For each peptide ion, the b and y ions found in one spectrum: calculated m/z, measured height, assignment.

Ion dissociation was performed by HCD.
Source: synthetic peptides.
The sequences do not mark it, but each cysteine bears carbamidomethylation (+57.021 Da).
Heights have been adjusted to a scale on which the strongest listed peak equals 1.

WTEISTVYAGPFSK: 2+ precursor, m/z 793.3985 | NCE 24
147.113   0.02 y1
234.145   0.05 y2
288.134   0.33 b2
417.177   0.44 b3
478.266   0.14 y4
530.261   0.20 b4
535.287   0.36 y5
606.325   0.26 y6
617.293   0.06 b5
649.835   0.03 y12++
718.341   0.02 b6
769.388   0.74 y7
817.409   0.04 b7
868.456   0.26 y8
969.504   0.34 y9
980.472   0.02 b8
1051.510   0.02 b9
1056.536   1.00 y10
1108.531   0.01 b10
1169.620   0.38 y11
1298.663   0.55 y12
1399.710   0.17 y13

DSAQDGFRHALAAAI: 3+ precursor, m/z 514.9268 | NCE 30
132.102   0.64 y1
203.066   0.09 b2
203.139   0.17 y2
274.103   0.02 b3
402.162   0.03 b4
507.723   0.18 b9++
517.189   0.02 b5
543.242   0.55 b10++
599.784   0.48 b11++
635.302   1.00 b12++
666.393   0.02 y7
670.821   0.92 b13++
706.339   0.26 b14++
877.380   0.03 b8
1014.439   0.03 b9
1085.476   0.02 b10

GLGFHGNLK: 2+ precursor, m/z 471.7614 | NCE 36
147.113   0.52 y1
171.113   0.50 b2
228.134   0.38 b3
260.197   0.20 y2
284.664   0.67 y5++
358.198   0.12 y6++
374.240   0.22 y3
386.709   0.29 y7++
431.261   1.00 y4
443.251   0.09 y8++
512.262   0.11 b5
568.320   0.93 y5
683.326   0.19 b7
715.389   0.14 y6
772.410   0.68 y7
796.410   0.05 b8

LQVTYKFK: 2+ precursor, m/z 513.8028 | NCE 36
147.113   0.19 y1
242.150   1.00 b2
293.173   0.09 y4++
294.181   0.45 y2
341.218   0.05 b3
343.697   0.06 y5++
422.276   0.39 y3
442.266   0.01 b4
457.261   0.01 y7++
585.340   0.25 y4
686.387   0.43 y5
785.456   0.56 y6
913.514   0.06 y7

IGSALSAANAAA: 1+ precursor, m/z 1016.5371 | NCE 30
161.092   0.03 y2
171.113   0.04 b2
232.129   0.06 y3
258.145   0.27 b3
329.182   0.15 b4
417.209   0.05 y5
488.246   0.07 y6
529.298   0.26 b6
600.335   0.42 b7
671.372   0.09 b8
785.415   1.00 b9
856.452   0.39 b10
927.489   0.15 b11

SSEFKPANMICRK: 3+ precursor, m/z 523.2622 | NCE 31
147.113   0.08 y1
175.071   0.49 b2
232.126   0.04 y3++
288.668   0.09 y4++
303.214   0.04 y2
304.114   0.13 b3
354.188   0.11 y5++
411.210   0.08 y6++
431.209   0.04 b8++
451.182   0.06 b4
463.245   0.66 y3
495.255   1.00 y8++
559.302   0.53 y9++
576.329   0.51 y4
579.277   0.06 b5
632.836   0.72 y10++
676.330   0.02 b6
697.358   0.81 y11++
707.369   0.21 y5
711.337   0.02 b12++
740.874   0.40 y12++
747.367   0.08 b7
821.412   0.09 y6
861.410   0.32 b8
892.449   0.06 y7
989.502   0.75 y8
992.451   0.09 b9

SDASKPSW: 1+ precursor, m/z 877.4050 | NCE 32
203.066   0.31 b2
274.103   0.80 b3
292.129   0.25 y2
361.135   1.00 b4
389.182   0.89 y3
489.230   0.22 b5
517.277   0.28 y4
586.283   0.14 b6
673.315   0.11 b7
675.346   0.27 y6